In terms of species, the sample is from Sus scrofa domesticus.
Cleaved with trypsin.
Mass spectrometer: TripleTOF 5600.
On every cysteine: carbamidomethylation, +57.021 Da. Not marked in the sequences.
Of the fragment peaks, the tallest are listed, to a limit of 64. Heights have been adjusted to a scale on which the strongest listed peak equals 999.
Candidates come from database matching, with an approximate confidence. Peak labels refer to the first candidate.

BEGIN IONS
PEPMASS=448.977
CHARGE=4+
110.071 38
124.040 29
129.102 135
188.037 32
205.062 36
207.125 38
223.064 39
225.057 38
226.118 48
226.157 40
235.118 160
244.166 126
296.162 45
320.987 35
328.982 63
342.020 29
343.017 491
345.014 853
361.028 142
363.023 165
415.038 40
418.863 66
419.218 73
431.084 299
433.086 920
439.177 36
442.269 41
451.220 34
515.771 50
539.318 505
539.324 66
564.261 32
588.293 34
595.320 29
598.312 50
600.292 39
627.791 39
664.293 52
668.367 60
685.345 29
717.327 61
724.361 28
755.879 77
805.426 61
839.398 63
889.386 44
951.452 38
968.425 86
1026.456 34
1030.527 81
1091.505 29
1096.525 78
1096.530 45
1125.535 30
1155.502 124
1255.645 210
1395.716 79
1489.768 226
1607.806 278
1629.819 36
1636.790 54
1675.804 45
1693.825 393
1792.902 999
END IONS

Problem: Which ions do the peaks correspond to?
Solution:
  244.166 y(2) +PK
  442.269 y(4) +PT
  539.318 y(5) +P
  668.367 y(6) +E
  805.426 y(7) +H
  1030.527 y(9) +PQ
  515.771 y(9)++
  1255.645 y(11) +PQ
  419.218 y(11)+++
  1489.768 y(13) +PH
  1636.790 y(14) +M[Oxidation]
  1693.825 y(15) +G
  1125.535 b(10)
  627.791 b(11)++ +E
  418.863 b(11)+++
  451.220 b(12)+++ +P
  226.157 y(2)-H2O
  1629.819 y(15)-CH4SO
  1675.804 y(15)-H2O
  129.102 a(2)
  296.162 int. PPT
  439.177 int. GM[Oxidation]PH
  588.293 int. PQPQH
  685.345 int. PHPQPQ
  110.071 immonium H

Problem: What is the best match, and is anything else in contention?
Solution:
  VGM[Oxidation]PHPQPQHEPPTPK 0.99

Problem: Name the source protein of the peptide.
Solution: IQ domain-containing protein N (A0A8D0XMN2), residues 189 to 204 (other genes whose proteins hold it: 8).